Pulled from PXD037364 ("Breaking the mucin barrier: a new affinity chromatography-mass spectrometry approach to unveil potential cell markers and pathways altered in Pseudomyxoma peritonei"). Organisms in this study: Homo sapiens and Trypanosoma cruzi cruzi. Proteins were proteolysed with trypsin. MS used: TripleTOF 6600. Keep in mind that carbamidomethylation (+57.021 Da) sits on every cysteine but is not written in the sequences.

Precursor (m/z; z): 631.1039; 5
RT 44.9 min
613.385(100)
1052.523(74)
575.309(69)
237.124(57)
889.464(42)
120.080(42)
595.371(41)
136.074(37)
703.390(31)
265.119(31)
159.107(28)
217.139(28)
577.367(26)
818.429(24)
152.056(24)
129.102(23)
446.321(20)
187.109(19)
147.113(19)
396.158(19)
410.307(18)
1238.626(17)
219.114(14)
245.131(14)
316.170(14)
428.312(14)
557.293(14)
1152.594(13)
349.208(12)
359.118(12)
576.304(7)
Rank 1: TYM[Oxidation]LAFDVNDEKNWGLSVYADKPETTK
Confidence: 85%
Not ruled out: other [15%]
Modified residues: oxidation on M3
Calculated mass: 3150.4856 Da
Error: -0.8 ppm
Backbone bonds with an ion: 10 of 26
Protein: Alpha-1-acid glycoprotein 1 (ORM1, P02763)
Species: Homo sapiens
Measured neutral mass: 3150.483 Da
Marked peaks:
613.385(100) <unassigned>
1052.523(74) <y9>
575.309(69) <y5>
237.124(57) <a2>
889.464(42) <y8>
120.080(42) <immonium F>
595.371(41) <unassigned>
136.074(37) <immonium Y>
703.390(31) <y6>
265.119(31) <b2>
159.107(28) <unassigned>
217.139(28) <unassigned>
577.367(26) <unassigned>
818.429(24) <y7>
152.056(24) <unassigned>
129.102(23) <y1-H2O>
446.321(20) <unassigned>
187.109(19) <int SV>
147.113(19) <y1>
396.158(19) <unassigned>
410.307(18) <unassigned>
1238.626(17) <y11>
219.114(14) <int AF>
245.131(14) <unassigned>
316.170(14) <unassigned>
428.312(14) <unassigned>
557.293(14) <y5-H2O>
1152.594(13) <unassigned>
349.208(12) <y3>
359.118(12) <int NDE>
576.304(7) <y10++>